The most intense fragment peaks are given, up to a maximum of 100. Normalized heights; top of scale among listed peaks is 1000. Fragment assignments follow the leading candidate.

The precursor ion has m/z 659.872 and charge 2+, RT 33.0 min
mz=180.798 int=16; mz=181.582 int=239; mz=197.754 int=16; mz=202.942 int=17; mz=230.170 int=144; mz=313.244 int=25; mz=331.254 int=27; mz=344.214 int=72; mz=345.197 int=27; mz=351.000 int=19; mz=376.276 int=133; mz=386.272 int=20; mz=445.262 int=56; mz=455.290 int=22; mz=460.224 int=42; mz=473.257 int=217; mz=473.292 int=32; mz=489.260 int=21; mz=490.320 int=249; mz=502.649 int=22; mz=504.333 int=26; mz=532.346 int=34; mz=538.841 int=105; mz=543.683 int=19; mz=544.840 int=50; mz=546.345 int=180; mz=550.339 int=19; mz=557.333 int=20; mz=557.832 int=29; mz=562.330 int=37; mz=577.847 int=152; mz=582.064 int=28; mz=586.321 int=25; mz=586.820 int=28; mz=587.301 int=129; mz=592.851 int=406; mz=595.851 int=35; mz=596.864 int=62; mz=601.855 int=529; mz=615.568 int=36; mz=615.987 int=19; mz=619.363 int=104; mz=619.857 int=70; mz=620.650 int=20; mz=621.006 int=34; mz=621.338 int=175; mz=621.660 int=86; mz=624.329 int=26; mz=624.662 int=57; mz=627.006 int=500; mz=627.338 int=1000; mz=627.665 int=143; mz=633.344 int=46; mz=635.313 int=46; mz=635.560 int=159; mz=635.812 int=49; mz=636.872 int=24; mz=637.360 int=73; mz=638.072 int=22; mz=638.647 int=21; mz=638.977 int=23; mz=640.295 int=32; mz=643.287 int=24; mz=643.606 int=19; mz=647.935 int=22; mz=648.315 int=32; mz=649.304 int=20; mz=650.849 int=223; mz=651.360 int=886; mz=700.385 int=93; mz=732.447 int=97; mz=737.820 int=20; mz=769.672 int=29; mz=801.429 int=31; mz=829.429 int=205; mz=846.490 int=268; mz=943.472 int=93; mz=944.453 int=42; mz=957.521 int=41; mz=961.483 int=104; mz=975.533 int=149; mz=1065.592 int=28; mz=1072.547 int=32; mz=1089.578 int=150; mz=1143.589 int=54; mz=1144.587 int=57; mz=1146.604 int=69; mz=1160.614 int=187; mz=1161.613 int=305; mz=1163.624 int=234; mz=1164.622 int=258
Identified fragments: precursor-NH3(2+) = 651.36, y(5) = 846.49, y(2) = 490.32, b(2) = 473.26, b(5) = 829.43, y(6) = 975.53, cleaved tag = 230.17, y(1) = 376.28, b(3) = 587.30, y(3) = 619.36, y(4) = 732.45, b(6) = 943.47, b(4) = 700.39, b(1) = 344.21, a(2) = 445.26, y(6)-H2O = 957.52, y(2)-NH3 = 473.29, a(5) = 801.43
ID: [+229.1629]-NENIENK[+229.1629]
Estimated probability: 0.85
Alternatives: [+229.1629]-NENLENK[+229.1629], 0.10
The I/L forms fit the peaks equally well.
Calculated mass: 1317.7294 Da
Intensity explained: 30%
Bond coverage: 6 of 6
Residues the ladder does not order: none

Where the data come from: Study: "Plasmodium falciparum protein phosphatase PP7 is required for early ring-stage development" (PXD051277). The specimen is from Plasmodium falciparum 3D7. Recorded for this sample: strain: 3D7 DiCre PP7-HA:loxP; material: schizonts (saponin-lysed parasite pellet); medium: RPMI 1640 with Albumax II in human erythrocytes; extract: SMOAC phosphopeptide enrichment, basic reversed-phase fractionation; tmt channels: vehicle (DMSO) vs rapamycin-induced PP7 disruption, 5 each; fraction: fraction 4. Proteins were proteolysed with trypsin. Peptides were fragmented with CID and the spectra were recorded on Orbitrap Eclipse.